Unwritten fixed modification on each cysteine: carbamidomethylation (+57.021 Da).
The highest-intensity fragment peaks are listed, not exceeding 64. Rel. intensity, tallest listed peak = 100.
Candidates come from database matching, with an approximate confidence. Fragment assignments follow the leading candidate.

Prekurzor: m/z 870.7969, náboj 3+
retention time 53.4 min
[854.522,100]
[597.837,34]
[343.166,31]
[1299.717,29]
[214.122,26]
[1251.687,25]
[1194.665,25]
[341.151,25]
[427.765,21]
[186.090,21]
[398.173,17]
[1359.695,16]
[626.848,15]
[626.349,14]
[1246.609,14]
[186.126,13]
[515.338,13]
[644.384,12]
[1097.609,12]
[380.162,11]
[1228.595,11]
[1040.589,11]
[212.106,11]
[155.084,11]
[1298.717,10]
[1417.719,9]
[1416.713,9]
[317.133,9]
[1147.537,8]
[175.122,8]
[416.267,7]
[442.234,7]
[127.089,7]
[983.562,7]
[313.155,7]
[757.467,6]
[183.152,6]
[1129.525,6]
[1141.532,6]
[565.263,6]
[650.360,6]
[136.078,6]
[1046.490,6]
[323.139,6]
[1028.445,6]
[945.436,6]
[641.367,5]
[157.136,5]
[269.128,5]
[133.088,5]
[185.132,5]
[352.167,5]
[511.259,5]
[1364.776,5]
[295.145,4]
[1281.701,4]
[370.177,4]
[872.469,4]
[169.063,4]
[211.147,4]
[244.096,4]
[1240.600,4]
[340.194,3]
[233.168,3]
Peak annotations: 175.122 is y1 +R | 416.267 is y3 +QI | 515.338 is y4 +V | 644.384 is y5 +E | 757.467 is y6 +L | 854.522 is y7 +P | 427.765 is y7^2+ | 983.562 is y8 +E | 1040.589 is y9 +G | 1097.609 is y10 +G | 1194.665 is y11 +P | 597.837 is y11^2+ | 1251.687 is y12 +G | 626.349 is y12^2+ | 1364.776 is y13 +I | 186.090 is b2 +AN | 317.133 is b3 +M | 945.436 is b8 | 1046.490 is b9 +T | 1147.537 is b10 +T | 1246.609 is b11 +V | 1359.695 is b12 +I | 1416.713 is b13 +G | 169.063 is b2-17 | 1129.525 is b10-18 | 565.263 is b10-18^2+ | 1228.595 is b11-18 | 127.089 is GP-28 internal | 155.084 is GP internal | 183.152 is PL-28 internal | 211.147 is PL internal | 212.106 is GPG internal | 244.096 is GGE internal | 269.128 is GPGG internal | 340.194 is EPL internal | 341.151 is PGGE internal | 136.078 is imm Y | 626.848 is y12^2+ M+1 | 1417.719 is b13 M+1
Peptide: ANMYQSLHTTVIGPGGEPLEVQIR (firm, 99%)
Modified residues: none | Molecular formula: C114H184N32O36S | Mass error: +16.0 ppm | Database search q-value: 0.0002 | Source protein: GTP pyrophosphokinase (rsh, A0A1D2KV69) | Species: Brochothrix thermosphacta | Residues the ladder does not order: A1-N2, Y4-H8, Q22-I23

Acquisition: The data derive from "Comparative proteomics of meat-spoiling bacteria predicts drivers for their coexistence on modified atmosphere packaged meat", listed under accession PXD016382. Digestion enzyme: trypsin. Peptides were fragmented with HCD and the spectra were recorded on Q Exactive HF-X.